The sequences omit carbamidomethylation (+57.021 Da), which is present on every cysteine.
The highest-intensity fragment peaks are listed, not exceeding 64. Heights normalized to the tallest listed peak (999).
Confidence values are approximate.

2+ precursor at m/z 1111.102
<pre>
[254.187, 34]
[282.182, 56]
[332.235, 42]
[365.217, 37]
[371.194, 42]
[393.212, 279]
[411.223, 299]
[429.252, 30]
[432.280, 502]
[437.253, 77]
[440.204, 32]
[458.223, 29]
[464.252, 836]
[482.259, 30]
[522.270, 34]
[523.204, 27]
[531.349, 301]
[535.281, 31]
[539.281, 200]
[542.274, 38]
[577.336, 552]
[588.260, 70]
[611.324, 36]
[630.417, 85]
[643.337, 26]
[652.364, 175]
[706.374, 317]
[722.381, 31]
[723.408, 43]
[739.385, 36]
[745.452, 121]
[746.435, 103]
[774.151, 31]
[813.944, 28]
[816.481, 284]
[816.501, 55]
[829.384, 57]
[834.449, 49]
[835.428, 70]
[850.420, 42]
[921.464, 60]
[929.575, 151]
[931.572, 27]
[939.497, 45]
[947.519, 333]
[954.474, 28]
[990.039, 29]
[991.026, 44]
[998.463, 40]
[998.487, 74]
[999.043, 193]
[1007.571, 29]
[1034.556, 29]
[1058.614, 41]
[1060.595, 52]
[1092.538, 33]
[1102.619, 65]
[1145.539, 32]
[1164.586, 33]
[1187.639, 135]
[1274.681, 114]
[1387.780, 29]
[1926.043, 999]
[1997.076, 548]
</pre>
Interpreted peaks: {"y4": 432.280, "y5": 531.349, "y6": 630.417, "y7": 745.452, "y8": 816.481, "y9": 929.575, "y10": 1058.614, "y11": 1187.639, "y12": 1274.681, "y13": 1387.780, "y18": 1926.043, "y19": 1997.076, "y19²⁺": 999.043, "b4": 393.212, "b5": 464.252, "b6": 577.336, "b7": 706.374, "b8": 834.449, "b9": 947.519, "b10": 1034.556, "y15-H2O²⁺": 813.944, "y19-H2O²⁺": 990.039, "a4": 365.217, "int(IAP)": 282.182, "int(LEQ)": 371.194, "int(PALE)": 411.223, "int(EQLS)": 458.223, "int(PALEQ)": 539.281, "int(PALEQL)": 652.364}
Plausible peptides:
  [Gln->pyro-Glu]-QIAPALEQLSEELADVVTIAK, probability 99%
Mods: cyclisation to pyroglutamate on the N-terminus
Chemical formula: C99H165N23O34
Monoisotopic mass: 2220.1889 Da
Backbone bonds with an ion: 16 of 20
Protein match: Thioredoxin (CCNA_03653, A0A0H3CDN9)
Location: 36-56
Species: Caulobacter vibrioides
Measured neutral mass: 2220.189 Da

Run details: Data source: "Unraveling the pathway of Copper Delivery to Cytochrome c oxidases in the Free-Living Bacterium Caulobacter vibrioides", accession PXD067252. Organism(s): Caulobacter vibrioides NA1000. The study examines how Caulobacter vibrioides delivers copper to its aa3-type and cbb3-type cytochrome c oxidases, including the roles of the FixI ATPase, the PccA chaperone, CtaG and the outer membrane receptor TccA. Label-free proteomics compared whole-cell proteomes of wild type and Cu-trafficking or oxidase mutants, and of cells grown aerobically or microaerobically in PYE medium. Sample details: strain: NA1000; material: whole cells. enzyme=trypsin. Acquisition instrument: timsTOF Pro.